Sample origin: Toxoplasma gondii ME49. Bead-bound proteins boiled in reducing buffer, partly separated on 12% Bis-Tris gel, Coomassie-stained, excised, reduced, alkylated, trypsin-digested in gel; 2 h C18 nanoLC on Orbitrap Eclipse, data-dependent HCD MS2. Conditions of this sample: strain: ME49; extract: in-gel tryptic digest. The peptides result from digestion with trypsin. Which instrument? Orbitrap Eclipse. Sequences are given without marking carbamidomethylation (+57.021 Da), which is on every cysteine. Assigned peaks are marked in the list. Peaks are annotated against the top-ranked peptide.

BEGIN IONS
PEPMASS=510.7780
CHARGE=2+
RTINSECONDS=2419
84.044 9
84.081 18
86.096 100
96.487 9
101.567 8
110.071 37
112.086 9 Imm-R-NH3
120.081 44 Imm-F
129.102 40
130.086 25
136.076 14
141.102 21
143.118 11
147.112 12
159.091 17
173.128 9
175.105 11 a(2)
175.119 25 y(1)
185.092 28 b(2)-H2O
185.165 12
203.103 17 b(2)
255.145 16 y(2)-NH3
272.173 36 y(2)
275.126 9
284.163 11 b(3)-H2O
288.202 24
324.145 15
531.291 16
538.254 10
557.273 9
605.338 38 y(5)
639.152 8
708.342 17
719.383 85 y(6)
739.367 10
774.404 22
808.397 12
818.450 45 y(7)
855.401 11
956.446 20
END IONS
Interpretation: TTVNSFVPR 0.99
Modified residues: none
Molecular formula: C45H73N13O14
Bond coverage: 5 of 8
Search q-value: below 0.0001
Species: Toxoplasma gondii
Order taken from the database: S5-V7